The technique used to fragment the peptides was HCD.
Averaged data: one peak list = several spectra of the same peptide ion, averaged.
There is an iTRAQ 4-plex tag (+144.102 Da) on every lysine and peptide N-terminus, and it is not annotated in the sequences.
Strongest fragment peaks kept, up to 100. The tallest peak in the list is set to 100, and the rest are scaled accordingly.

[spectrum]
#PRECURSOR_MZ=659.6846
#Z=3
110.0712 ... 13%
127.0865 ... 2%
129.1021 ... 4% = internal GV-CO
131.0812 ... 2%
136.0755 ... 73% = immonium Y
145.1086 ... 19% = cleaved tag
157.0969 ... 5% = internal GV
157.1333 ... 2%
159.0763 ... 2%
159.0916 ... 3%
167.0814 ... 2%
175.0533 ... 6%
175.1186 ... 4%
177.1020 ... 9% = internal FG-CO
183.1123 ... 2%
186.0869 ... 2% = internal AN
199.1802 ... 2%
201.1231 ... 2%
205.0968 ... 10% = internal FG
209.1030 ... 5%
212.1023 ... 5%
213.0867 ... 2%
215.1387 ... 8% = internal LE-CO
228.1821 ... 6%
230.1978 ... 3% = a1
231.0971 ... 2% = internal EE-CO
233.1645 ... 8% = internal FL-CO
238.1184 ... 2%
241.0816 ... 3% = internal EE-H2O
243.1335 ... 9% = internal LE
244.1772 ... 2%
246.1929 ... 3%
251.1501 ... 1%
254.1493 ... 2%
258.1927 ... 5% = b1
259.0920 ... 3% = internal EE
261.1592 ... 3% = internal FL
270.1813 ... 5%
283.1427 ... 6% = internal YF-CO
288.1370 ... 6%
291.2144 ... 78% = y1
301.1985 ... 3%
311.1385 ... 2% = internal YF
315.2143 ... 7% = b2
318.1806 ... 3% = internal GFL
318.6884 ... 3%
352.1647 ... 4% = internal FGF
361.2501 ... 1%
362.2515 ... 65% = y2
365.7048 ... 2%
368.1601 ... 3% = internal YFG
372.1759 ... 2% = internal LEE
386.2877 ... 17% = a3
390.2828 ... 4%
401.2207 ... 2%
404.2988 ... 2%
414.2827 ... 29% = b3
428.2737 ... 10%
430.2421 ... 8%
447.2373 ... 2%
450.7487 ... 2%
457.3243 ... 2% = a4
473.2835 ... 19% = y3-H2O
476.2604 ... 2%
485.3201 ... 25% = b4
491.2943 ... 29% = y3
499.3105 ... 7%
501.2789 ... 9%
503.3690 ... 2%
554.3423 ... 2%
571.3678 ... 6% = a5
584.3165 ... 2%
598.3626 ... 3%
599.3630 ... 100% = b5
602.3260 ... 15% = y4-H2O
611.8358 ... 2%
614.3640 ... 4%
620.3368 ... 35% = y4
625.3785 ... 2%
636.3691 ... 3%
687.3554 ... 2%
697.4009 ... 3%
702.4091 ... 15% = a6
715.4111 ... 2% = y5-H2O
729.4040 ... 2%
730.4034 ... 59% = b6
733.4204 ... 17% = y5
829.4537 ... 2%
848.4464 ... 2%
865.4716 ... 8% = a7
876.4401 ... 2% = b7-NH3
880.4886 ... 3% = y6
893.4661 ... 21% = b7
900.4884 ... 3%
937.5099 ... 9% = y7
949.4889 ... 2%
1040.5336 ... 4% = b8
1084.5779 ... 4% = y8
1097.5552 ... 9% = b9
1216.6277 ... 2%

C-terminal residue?
K, lysine.

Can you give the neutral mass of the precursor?
A neutral mass of 1976.032 Da follows from (m/z − 1.00728) × 3.

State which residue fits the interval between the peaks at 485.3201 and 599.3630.
They sit 114.0429 apart, and that matches asparagine (N) (residue mass 114.0429).

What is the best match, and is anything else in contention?
#1 LGVANMYFGFLEEAK, 99%

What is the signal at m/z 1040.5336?
m/z 1040.5336 is assigned as b8, that is, the first 8 residues (LGVANMYF), charge 1+.

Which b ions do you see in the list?
b1, b2, b3, b4, b5, b6, b7, b8 and b9.

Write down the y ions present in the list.
y1, y2, y3, y4, y5, y6, y7 and y8.